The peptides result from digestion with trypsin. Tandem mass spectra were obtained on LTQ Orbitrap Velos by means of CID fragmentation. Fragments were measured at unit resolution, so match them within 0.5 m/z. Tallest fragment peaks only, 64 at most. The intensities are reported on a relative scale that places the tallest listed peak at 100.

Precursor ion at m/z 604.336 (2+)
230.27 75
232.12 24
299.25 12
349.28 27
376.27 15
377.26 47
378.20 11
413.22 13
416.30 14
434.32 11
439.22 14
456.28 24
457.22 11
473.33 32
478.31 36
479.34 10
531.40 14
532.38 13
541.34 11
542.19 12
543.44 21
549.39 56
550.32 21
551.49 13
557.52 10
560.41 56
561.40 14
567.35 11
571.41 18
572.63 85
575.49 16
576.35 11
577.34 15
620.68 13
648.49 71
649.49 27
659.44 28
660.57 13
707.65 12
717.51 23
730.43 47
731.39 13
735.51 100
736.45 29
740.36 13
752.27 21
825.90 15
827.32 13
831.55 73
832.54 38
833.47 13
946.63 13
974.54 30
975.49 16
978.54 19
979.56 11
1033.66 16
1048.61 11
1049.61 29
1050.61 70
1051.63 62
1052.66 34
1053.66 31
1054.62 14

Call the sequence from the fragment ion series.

Given a precursor m/z of 604.336 and a charge of 2+, the neutral mass equals 1206.657 Da.

From a start of water plus a proton (19.018), the y ions read from the C-terminal end:
y 376.27: +357.25 = maybe K(+229.16)
y 473.33: +97.06 = P
y 560.41: +87.08 = S
y 659.44: +99.03 = V
y 730.43: +70.99 = A
y 831.55: +101.12 = T
Last y -> MH+ (whole peptide): 376.11 = F with the terminal +229.16

The b-ion series, read from the N-terminus, with a start of 1.007 (one proton):
b1 377.26: +376.25 = F with the terminal +229.16
b2 478.31: +101.05 = T
b3 549.39: +71.08 = A
b4 648.49: +99.10 = V
b5 735.51: +87.02 = S
b7 946.63: +211.12 = a gap (could be N + P, in either order)
b8 1033.66: +87.03 = S
Gap between the last b ion and the whole peptide (MH+, less water): 155.99 = R

Given the precursor mass, the b ion at 946.63 and the y ion at 376.27 break bonds that are 114.23 apart: N

This spectrum was matched to (+229.16)-FTAVSPNSR, which has a computed mass of 1206.656 Da.

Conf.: near certain
Explained peaks:
735.51,b(5)+
831.55,y(8)+
648.49,b(4)+
560.41,y(5)+
549.39,b(3)+
730.43,y(7)+
377.26,b(1)+
478.31,b(2)+
473.33,y(4)+
736.45,b(5)+ 13C
659.44,y(6)+
349.28,a(1)+
649.49,b(4)+ 13C
456.28,y(4)-NH3+
717.51,b(5)-H2O+
550.32,b(3)+ 13C
1033.66,b(8)+
376.27,y(3)+
531.40,b(3)-H2O+
416.30,y(8)++
561.40,y(5)+ 13C
731.39,y(7)+ 13C
660.57,y(6)+ 13C
946.63,b(7)+
378.20,b(1)+ 13C
479.34,b(2)+ 13C